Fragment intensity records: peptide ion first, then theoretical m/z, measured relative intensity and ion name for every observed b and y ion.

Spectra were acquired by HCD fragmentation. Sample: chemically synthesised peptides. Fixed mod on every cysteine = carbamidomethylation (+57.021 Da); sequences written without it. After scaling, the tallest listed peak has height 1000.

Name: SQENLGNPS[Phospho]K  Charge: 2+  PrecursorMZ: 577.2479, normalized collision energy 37
147.113;250 <y1>
216.098;1000 <b2>
345.140;100 <b3>
411.164;110 <y3>
572.267;90 <b5>
582.228;90 <y5>
695.312;90 <y6>
809.355;100 <y7>

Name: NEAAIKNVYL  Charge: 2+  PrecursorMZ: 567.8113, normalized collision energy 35
132.102;300 <y1>
244.093;1000 <b2>
295.165;440 <y2>
315.130;650 <b3>
386.167;540 <b4>
499.251;180 <b5>
627.346;100 <b6>
636.372;300 <y5>
741.389;440 <b7>
749.456;110 <y6>
820.493;100 <y7>
840.457;380 <b8>
891.530;160 <y8>
1003.521;30 <b9>

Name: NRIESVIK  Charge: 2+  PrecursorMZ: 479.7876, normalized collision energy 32
147.113;430 <y1>
260.197;180 <y2>
271.151;30 <b2>
300.659;20 <b5^2>
446.297;40 <y4>
513.278;110 <b4>
600.310;360 <b5>
688.424;20 <y6>
699.378;1000 <b6>
812.462;400 <b7>

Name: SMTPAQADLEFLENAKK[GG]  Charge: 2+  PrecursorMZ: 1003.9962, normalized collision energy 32
219.080;690 <b2>
261.156;760 <y1>
320.127;260 <b3>
389.251;1000 <y2>
460.288;290 <y3>
574.331;590 <y4>
703.373;450 <y5>
816.457;520 <y6>
844.436;440 <y14^2>
963.526;780 <y7>
1092.568;580 <y8>
1205.652;480 <y9>
1320.679;500 <y10>
1391.717;600 <y11>
1687.865;350 <y14>

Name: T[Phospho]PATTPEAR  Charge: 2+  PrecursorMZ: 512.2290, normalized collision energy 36
175.119;160 <y1>
246.156;140 <y2>
421.722;50 <y8^2>
472.251;290 <y4>
573.299;160 <y5>
674.347;1000 <y6>
745.384;330 <y7>
842.437;230 <y8>

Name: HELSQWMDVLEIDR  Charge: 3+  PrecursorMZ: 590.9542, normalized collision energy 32
175.119;280 <y1>
267.109;180 <b2>
290.146;80 <y2>
323.182;40 <y5^2>
380.193;130 <b3>
391.185;90 <b6^2>
403.230;330 <y3>
456.705;30 <b7^2>
467.225;100 <b4>
532.273;710 <y4>
563.753;20 <b9^2>
595.283;700 <b5>
645.357;1000 <y5>
744.425;350 <y6>
781.363;590 <b6>
859.452;950 <y7>
912.403;60 <b7>
990.492;240 <y8>
1027.430;370 <b8>
1126.499;90 <b9>
1176.572;30 <y9>

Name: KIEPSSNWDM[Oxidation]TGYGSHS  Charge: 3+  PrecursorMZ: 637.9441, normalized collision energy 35
106.050;133 <y1>
242.186;107 <b2>
243.109;867 <y2>
330.141;187 <y3>
371.229;680 <b3>
387.162;773 <y4>
550.226;413 <y5>
555.314;80 <b5>
607.247;1000 <y6>
642.346;67 <b6>
708.295;627 <y7>
756.389;547 <b7>
855.330;253 <y8>
942.468;93 <b8>
970.357;213 <y9>
1057.495;227 <b9>

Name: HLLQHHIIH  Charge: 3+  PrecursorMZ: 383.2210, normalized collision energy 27
156.077;1000 <y1>
251.150;440 <b2>
260.156;530 <y4^2>
269.161;280 <y2>
315.180;80 <b5^2>
328.685;120 <y5^2>
364.234;220 <b3>
382.245;200 <y3>
383.709;620 <b6^2>
392.714;40 <y6^2>
440.251;230 <b7^2>
449.256;220 <y7^2>
492.293;310 <b4>
496.793;140 <b8^2>
505.798;340 <y8^2>
519.304;250 <y4>
629.352;380 <b5>
656.363;110 <y5>
766.411;60 <b6>
784.421;40 <y6>

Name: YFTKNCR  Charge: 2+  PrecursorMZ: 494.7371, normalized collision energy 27
175.119;60 <y1>
289.147;30 <y4^2>
311.139;210 <b2>
335.150;30 <y2>
339.671;390 <y5^2>
412.187;50 <b3>
413.205;490 <y6^2>
449.193;370 <y3>
577.287;260 <y4>
678.335;1000 <y5>
825.404;130 <y6>

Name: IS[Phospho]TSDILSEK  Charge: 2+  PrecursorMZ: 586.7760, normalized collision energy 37
147.113;450 <y1>
276.155;200 <y2>
281.090;70 <b2>
363.187;1000 <y3>
476.271;700 <y4>
589.356;420 <y5>
704.383;230 <y6>
791.415;360 <y7>
892.462;170 <y8>
1059.461;50 <y9>

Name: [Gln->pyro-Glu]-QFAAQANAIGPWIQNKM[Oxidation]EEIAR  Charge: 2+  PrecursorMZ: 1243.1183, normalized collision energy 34
175.119;150 <y1>
246.156;120 <y2>
330.145;690 <b3>
359.240;130 <y3>
401.182;750 <b4>
488.283;120 <y4>
529.241;500 <b5>
600.278;560 <b6>
617.325;100 <y5>
714.321;110 <b7>
764.361;60 <y6>
765.890;70 <y12^2>
785.358;1000 <b8>
794.401;120 <y13^2>
850.943;50 <y14^2>
886.462;20 <y15^2>
892.456;40 <y7>
898.442;30 <b9>
943.483;80 <y16^2>
955.463;10 <b10>
1006.499;90 <y8>
1052.516;20 <b11>
1134.557;140 <y9>
1247.641;60 <y10>
1530.773;90 <y12>
1587.795;220 <y13>
1700.879;40 <y14>
1771.916;20 <y15>
1885.959;20 <y16>

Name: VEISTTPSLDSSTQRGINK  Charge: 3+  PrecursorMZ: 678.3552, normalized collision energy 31
147.113;50 <y1>
229.118;780 <b2>
261.156;80 <y2>
342.202;60 <b3>
429.234;20 <b4>
431.261;20 <y4>
495.770;30 <y9^2>
553.283;30 <y10^2>
609.826;40 <y11^2>
653.341;50 <y12^2>
701.868;1000 <y13^2>
715.421;20 <y6>
752.392;240 <y14^2>
802.916;200 <y15^2>
846.432;670 <y16^2>
902.974;470 <y17^2>
967.495;90 <y18^2>
990.533;160 <y9>
1105.560;130 <y10>
1218.644;60 <y11>
1305.676;50 <y12>
1402.729;240 <y13>
1503.776;20 <y14>